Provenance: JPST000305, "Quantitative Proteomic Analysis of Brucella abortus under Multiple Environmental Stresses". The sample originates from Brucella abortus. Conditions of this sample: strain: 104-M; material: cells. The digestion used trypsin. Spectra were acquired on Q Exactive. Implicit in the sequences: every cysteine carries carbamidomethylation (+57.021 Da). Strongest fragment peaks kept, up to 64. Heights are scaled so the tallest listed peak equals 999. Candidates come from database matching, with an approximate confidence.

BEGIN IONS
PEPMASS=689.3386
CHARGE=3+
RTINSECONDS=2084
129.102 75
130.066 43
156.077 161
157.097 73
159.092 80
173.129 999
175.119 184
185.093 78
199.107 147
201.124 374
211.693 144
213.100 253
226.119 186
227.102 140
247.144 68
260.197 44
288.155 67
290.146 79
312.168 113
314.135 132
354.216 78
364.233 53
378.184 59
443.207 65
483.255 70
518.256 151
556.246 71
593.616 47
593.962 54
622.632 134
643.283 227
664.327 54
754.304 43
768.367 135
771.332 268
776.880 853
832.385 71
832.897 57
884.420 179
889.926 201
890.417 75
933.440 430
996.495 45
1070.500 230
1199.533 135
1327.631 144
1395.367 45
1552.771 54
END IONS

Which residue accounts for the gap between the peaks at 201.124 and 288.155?
Observed 87.031, residue mass 87.032, matched to serine (S).

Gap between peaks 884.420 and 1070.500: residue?
gap=186.080; residue=tryptophan (W); residue mass=186.079

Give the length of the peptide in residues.
17 residues in total.

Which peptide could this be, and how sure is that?
TVSPEPQKEWLQSHEDR (0.99)

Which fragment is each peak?
| m/z | ion |
|---|---|
| 173.129 | a(2) |
| 776.880 | y(12)++ |
| 933.440 | y(15)++ |
| 201.124 | b(2) |
| 771.332 | y(6) |
| 1070.500 | y(8) |
| 643.283 | y(5) |
| 889.926 | y(14)++ |
| 226.119 | int. PQ |
| 175.119 | y(1) |
| 884.420 | y(7) |
| 199.107 | int. PE-CO |
| 1327.631 | y(10) |
| 227.102 | int. PE |
| 768.367 | y(12)-NH3++ |
| 1199.533 | y(9) |
| 622.632 | y(15)+++ |
| 314.135 | int. SPE |
| 159.092 | imm(W) |
| 290.146 | y(2) |
| 185.093 | int. SP |
| 354.216 | int. PQK |
| 157.097 | int. SP-CO |
| 832.385 | y(13)-H2O++ |
| 556.246 | y(4) |
| 483.255 | int. EPQK |
| 288.155 | b(3) |
| 832.897 | y(13)-NH3++ |
| 1552.771 | y(12) |
| 664.327 | y(10)++ |
| 593.616 | y(14)+++ |
| 996.495 | b(9) |
| 754.304 | y(6)-NH3 |